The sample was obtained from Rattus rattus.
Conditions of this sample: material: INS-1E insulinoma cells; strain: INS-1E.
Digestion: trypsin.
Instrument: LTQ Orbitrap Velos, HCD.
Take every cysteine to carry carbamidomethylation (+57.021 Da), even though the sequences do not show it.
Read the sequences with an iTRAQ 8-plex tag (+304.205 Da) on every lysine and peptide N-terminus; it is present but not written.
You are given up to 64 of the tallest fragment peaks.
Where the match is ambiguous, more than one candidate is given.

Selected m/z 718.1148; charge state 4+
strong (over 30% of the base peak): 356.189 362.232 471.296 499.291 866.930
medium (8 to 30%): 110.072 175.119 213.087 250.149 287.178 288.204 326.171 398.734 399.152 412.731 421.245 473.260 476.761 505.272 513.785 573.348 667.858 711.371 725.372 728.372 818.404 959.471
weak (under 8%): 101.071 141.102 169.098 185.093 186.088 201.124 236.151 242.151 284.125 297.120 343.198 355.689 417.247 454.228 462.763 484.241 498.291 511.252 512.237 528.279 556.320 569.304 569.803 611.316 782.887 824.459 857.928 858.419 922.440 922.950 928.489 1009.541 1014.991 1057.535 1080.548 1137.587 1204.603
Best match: GHPDLQGQPADDIFESIGDRELR
Confidence: 0.99
Elemental formula: C116[13C]7H193N36[15N]O42
Calculated monoisotopic mass: 2868.4309 Da
Intensity explained: 90%
Backbone bonds with an ion: 17 of 22
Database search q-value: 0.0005
Annotation: y1 = 175.119, y2 = 288.204, y3 = 417.247, y4 = 573.348, y4++ = 287.178, y8++ = 473.260, y10++ = 611.316, y11++ = 667.858, y12++ = 725.372, y13++ = 782.887, y14++ = 818.404, y15++ = 866.930, y17++ = 959.471, b1 = 362.232, b2 = 499.291, b2++ = 250.149, b4 = 711.371, b4++ = 356.189, b5 = 824.459, b5++ = 412.731, b6++ = 476.761, b7 = 1009.541, b7++ = 505.272, b8++ = 569.304, y4-NH3 = 556.320, y6-NH3 = 728.372, y8-NH3 = 928.489, y9-NH3 = 1057.535, y10-NH3 = 1204.603, y15-H2O++ = 857.928, y15-NH3++ = 858.419, y16-NH3++ = 922.440, y18-NH3++ = 1014.991, a2 = 471.296, internal-PA-CO = 141.102, internal-PA = 169.098, internal-PD-CO = 185.093, internal-QG = 186.088, internal-SI = 201.124, internal-PD = 213.087, internal-LQ = 242.151, internal-PAD = 284.125, internal-PDL = 326.171, internal-PADD = 399.152, internal-PDLQ = 454.228, internal-PDLQG = 511.252, internal-PADDI = 512.237, imm(Q) = 101.071, imm(H) = 110.072, b8++ iso1 = 569.803, y16-NH3++ iso1 = 922.950